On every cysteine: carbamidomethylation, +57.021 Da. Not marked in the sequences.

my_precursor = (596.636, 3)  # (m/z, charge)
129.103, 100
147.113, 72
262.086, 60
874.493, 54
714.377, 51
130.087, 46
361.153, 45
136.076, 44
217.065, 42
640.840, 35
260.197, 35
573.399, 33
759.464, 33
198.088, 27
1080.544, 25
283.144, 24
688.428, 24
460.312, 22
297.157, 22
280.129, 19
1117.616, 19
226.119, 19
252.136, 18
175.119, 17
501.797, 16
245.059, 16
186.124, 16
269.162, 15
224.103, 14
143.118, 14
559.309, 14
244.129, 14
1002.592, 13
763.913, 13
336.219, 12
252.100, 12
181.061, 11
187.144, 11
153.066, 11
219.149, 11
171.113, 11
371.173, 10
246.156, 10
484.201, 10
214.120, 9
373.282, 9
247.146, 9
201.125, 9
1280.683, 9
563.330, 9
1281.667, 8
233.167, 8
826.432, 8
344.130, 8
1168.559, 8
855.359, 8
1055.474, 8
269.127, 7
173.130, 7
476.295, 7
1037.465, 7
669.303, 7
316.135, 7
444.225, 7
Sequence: M[+15.9949]NVFYDKDADLSLIK [99%]
Modifications: oxidation on M1
Calculated mass: 1786.8811 Da
Share of listed intensity explained: 70%
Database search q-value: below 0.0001
Peak labels: 129.10 (y1-H2O), 147.11 (y1), 262.09 (b2), 874.49 (y8), 714.38 (y12 2+), 130.09 (y1-NH3), 361.15 (b3), 136.08 (immonium Y), 640.84 (y11 2+), 260.20 (y2), 573.40 (y5), 759.46 (y7), 198.09 (b2-CH4SO), 688.43 (y6), 460.31 (y4), 297.16 (b3-CH4SO), 1117.62 (y10), 501.80 (y9 2+), 245.06 (b2-NH3), 186.12 (internal-NV-CO), 559.31 (y10 2+), 244.13 (internal-DK), 1002.59 (y9), 763.91 (y13 2+), 187.14 (y3 2+), 219.15 (internal-VF-CO), 214.12 (internal-NV), 373.28 (y3), 247.15 (internal-VF), 201.13 (internal-LS), 1280.68 (y11), 344.13 (b3-NH3), 173.13 (internal-LS-CO), 444.23 (b4-CH4SO)

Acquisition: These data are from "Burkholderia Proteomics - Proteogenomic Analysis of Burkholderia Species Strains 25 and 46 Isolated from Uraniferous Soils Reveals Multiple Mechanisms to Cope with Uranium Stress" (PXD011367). The sample originates from Burkholderia sp. H5.7(2011). Sample details: strain: SRS-46; genome: SAMN08567954; material: cells; treatment: untreated (no uranium); dose: 0 µM uranium; time: 1 day; medium: 4 M medium with 0.04% yeast extract. Proteins were digested with trypsin. Instrument = Q Exactive.